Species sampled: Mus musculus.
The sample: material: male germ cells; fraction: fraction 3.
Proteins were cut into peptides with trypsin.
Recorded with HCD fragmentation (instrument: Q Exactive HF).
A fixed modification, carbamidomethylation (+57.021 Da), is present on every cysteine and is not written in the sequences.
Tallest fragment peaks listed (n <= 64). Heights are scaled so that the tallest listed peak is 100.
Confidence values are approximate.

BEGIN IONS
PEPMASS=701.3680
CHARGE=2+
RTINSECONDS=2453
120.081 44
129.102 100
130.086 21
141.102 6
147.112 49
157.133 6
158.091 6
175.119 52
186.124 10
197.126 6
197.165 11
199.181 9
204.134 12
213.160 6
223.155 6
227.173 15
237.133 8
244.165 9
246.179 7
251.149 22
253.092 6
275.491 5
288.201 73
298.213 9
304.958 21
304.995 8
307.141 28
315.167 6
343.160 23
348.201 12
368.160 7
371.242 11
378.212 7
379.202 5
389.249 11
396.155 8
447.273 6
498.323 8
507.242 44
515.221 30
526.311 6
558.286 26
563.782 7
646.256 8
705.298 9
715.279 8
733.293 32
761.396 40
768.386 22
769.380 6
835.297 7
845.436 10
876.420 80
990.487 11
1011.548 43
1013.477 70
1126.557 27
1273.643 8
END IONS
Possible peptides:
1. KFLHDNMVEIR (firm, 99%)
Modifications: none | Formula: C62H100N18O17S | Calculated monoisotopic mass: 1400.7235 Da | Precursor error: -1.4 ppm | Cleavages seen: 7 of 10 | Species: Mus musculus | Precursor neutral mass: 1400.721 Da
Ion assignments: 175.12 [y_1] | 288.20 [y_2] | 761.40 [y_6] | 876.42 [y_7] | 1013.48 [y_8] | 507.24 [y_8++] | 1126.56 [y_9] | 563.78 [y_9++] | 1273.64 [y_10] | 389.25 [b_3] | 526.31 [b_4] | 158.09 [y_1-NH3] | 315.17 [y_5-H2O++] | 371.24 [b_3-H2O] | 223.16 [internal LH-CO] | 251.15 [internal LH] | 253.09 [internal HD] | 120.08 [imm(F)]